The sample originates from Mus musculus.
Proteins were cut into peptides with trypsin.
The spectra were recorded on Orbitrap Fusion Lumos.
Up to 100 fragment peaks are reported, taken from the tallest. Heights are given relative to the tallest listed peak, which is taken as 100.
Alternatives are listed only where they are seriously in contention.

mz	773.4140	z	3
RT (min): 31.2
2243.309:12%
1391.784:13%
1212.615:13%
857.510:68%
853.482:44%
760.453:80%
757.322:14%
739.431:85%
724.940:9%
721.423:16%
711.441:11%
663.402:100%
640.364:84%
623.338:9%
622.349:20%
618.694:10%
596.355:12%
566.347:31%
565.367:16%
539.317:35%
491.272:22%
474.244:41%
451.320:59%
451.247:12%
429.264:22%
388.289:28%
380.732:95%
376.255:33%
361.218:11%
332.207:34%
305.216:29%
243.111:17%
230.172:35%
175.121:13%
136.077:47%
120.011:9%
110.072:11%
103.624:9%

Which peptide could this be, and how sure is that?
(tmtpro)-AYTVNQETSYPPPDK(tmtpro)
Assignment confidence: 99%

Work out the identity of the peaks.
m/z 451.320: y1+
m/z 566.347: y2+
m/z 663.402: y3+
m/z 332.207: y3++
m/z 760.453: y4+
m/z 380.732: y4++
m/z 857.510: y5+
m/z 429.264: y5++
m/z 376.255: b1+
m/z 539.317: b2+
m/z 640.364: b3+
m/z 739.431: b4+
m/z 853.482: b5+
m/z 622.349: b3-H2O+
m/z 721.423: b4-H2O+
m/z 711.441: a4+
m/z 243.111: int. NQ
m/z 136.077: imm. Y
m/z 305.216: cleaved tag

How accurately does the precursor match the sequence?
Since the calculated m/z is 773.4102, the error works out to +4.9 ppm.

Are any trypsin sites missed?
None.

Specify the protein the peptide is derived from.
Calmin (Clmn, Q8C5W0), residues 335 to 349.

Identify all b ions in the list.
b1, b2, b3, b4 and b5.